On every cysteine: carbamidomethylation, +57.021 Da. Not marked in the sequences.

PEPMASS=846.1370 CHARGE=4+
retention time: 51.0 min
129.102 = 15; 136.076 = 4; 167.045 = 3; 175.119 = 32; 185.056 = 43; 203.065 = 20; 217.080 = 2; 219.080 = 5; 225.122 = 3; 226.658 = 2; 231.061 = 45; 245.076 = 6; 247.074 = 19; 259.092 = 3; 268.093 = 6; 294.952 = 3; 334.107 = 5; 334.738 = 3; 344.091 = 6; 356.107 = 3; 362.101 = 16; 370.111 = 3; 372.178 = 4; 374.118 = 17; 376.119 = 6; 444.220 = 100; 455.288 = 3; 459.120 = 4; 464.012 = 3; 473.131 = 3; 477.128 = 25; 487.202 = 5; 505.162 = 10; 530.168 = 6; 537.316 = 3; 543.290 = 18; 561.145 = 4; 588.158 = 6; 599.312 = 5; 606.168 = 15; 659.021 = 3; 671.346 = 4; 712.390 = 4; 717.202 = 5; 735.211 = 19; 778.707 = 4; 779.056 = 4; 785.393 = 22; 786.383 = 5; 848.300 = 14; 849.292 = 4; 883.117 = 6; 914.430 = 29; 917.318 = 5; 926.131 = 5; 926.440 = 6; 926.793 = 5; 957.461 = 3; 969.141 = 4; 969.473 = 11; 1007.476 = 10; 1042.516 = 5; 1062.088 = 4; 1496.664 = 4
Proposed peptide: DDMDEEISIYDGRWEIEELKENQVPGDR with an M+1 precursor
Posterior probability: 90%
Also possible: none in contention
Modifications: none; Calculated mass: 3379.5150 Da; Cleavages seen: 13 of 27; Source protein: Calmegin (CLGN, O14967); Location: 82-109; Taxon: Homo sapiens; Observed mass: 3380.519 Da (M+1 peak); Stretches of unproven order: S8-L19, P25-D27
Assignments: {"136.08": "imm(Y)", "175.12": "y1", "203.07": "a2", "217.08": "DE-CO internal", "219.08": "DM-CO internal", "231.06": "b2", "245.08": "DE internal", "247.07": "DM internal", "259.09": "EE internal", "334.11": "a3", "344.09": "b3-H2O", "356.11": "DEE-H2O internal", "362.10": "b3", "372.18": "EEI internal", "374.12": "DEE internal", "376.12": "MDE internal", "444.22": "y4", "459.12": "b4-H2O", "477.13": "b4", "487.20": "DEEI internal", "505.16": "MDEE internal", "543.29": "y5", "588.16": "b5-H2O", "606.17": "b5", "671.35": "y6", "717.20": "b6-H2O", "735.21": "b6", "785.39": "y7", "848.30": "b7", "914.43": "y8", "917.32": "b8-H2O", "1042.52": "y9"}

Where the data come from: Organism of origin: Homo sapiens. The enzyme used for digestion was trypsin. Frag. method: HCD.